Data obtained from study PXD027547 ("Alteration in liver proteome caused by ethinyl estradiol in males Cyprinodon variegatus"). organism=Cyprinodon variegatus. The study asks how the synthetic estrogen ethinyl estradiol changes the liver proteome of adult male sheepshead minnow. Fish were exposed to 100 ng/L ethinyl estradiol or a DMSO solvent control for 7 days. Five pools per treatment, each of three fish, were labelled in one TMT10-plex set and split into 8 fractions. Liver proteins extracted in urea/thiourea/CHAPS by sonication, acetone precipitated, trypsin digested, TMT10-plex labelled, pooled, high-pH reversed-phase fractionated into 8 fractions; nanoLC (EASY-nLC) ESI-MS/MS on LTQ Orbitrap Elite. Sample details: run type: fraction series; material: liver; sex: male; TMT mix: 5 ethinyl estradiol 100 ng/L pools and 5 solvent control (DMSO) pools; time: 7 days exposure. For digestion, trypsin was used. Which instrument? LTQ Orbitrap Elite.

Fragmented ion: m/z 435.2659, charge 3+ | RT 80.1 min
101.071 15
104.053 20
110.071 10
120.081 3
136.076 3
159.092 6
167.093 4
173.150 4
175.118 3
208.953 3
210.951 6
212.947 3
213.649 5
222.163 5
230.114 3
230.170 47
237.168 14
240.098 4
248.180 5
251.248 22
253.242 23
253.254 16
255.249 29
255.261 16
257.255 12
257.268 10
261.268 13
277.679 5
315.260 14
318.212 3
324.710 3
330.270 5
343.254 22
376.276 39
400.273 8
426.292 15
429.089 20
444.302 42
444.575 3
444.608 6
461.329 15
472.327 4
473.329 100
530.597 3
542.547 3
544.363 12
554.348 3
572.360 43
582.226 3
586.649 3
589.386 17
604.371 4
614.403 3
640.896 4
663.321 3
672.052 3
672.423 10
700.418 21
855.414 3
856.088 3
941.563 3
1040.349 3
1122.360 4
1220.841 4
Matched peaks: 376.276 (y1), 473.329 (y2), 237.168 (y2^2), 604.371 (y3), 343.254 (b1), 444.302 (b2), 572.360 (b3), 700.418 (b4), 426.292 (b2-H2O), 554.348 (b3-H2O), 315.260 (a1), 544.363 (a3), 672.423 (a4), 230.114 (internal-TQ), 101.071 (imm Q), 104.053 (imm M), 230.170 (whole tag)
Proposed peptide: [TMT6plex]-ITQQMPK[TMT6plex], firm, 99%
Formula: C52[13C]8H104N12[15N]2O15S; Calculated monoisotopic mass: 1302.7735 Da; Precursor mass error: +1.8 ppm; Explained intensity: 56%; Protein: Vigilin (A0A3Q2GMX5); Location: 391-397; Neutral mass: 1302.776 Da; Residues whose order the peaks leave open: none